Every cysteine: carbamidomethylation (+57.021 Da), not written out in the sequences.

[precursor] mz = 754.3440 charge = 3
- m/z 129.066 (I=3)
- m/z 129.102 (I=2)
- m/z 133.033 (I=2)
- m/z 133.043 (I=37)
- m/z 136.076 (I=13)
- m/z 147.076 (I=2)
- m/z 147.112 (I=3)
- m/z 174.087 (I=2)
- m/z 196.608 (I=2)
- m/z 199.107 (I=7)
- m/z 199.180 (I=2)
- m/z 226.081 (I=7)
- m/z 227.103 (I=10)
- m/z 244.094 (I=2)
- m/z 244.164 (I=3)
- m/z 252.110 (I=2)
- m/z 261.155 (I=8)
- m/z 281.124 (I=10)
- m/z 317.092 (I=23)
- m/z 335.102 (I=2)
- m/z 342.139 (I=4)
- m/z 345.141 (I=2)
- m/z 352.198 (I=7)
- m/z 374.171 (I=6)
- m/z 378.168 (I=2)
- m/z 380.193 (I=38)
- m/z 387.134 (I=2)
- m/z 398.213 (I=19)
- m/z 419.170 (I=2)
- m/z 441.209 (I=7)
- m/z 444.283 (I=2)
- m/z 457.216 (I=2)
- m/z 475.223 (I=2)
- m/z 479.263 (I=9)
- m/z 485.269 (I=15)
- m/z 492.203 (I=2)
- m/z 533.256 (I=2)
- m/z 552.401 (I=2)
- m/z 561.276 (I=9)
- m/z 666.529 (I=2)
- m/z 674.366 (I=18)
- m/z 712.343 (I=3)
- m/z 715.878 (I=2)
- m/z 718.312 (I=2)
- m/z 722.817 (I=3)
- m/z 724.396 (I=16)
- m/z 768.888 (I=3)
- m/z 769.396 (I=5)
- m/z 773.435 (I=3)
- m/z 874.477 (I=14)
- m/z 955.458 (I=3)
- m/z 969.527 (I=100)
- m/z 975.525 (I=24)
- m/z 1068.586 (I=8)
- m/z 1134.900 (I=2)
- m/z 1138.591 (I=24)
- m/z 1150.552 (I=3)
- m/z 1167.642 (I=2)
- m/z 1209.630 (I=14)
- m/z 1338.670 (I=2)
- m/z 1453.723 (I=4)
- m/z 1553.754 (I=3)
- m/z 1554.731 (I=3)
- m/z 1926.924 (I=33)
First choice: SSCPEFTNEAYTTVLYHNK (99%)
Precursor mass error: -0.2 ppm
Matched intensity: 49%
Observed mass: 2260.010 Da
Order not shown by the fragments: S1-C3, P4-F6, T7-N8
Peak identities:
129.102: y1-H2O
133.043: imm. C(cam)
136.076: imm. Y
147.076: a2
147.112: y1
261.155: y2
317.092: b3-H2O
335.102: b3
345.141: internal TNE
374.171: internal PEF
378.168: internal EFT
387.134: internal CPE
398.213: y3
479.263: y8-H2O^2
561.276: y4
674.366: y5
773.435: y6
874.477: y7
955.458: y16-NH3^2
975.525: y8
1138.591: y9
1209.630: y10
1338.670: y11
1553.754: y13
1926.924: y16

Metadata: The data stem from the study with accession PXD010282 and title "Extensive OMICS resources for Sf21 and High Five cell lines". The study covers Spodoptera frugiperda and Trichoplusia ni. Experimental condition: strain: High Five; material: cells; extract: tryptic peptides, high pH reversed-phase prefractionated; method: MaxQuant Andromeda peak list, HCD FTMS. Peptides were produced with trypsin as the protease. Where isotope peaks gave a fragment's charge, it was converted to its singly charged m/z.